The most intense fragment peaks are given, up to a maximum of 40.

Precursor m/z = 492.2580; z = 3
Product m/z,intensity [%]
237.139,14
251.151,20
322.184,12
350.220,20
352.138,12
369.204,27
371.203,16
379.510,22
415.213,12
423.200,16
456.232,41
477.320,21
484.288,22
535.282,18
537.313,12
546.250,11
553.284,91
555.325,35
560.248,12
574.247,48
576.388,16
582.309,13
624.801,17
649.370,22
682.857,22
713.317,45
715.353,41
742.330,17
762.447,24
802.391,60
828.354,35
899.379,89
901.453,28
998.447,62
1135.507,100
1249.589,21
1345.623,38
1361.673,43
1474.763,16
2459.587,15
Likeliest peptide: ILIHVADC(cam)PSHGR (firm)
PTMs: carbamidomethylation on C8
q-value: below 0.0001
Precursor neutral mass: 1473.752 Da
Matched peaks: 369.204 = y3 +HGR, 456.232 = y4 +S, 553.284 = y5 +P, 713.317 = y6 +C(cam), 899.379 = y8 +AD, 998.447 = y9 +V, 1135.507 = y10 +H, 624.801 = y11^2 +I, 1361.673 = y12 +L, 477.320 = b4, 576.388 = b5 +V, 762.447 = b7 +AD, 1474.763 = precursor, 251.151 = internal IH, 350.220 = internal IHV, 423.200 = internal HVAD

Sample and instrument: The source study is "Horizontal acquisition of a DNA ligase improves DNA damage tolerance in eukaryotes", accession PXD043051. The biological material was derived from Adineta vaga. The digest was prepared with trypsin. For these measurements the instrument was timsTOF Pro.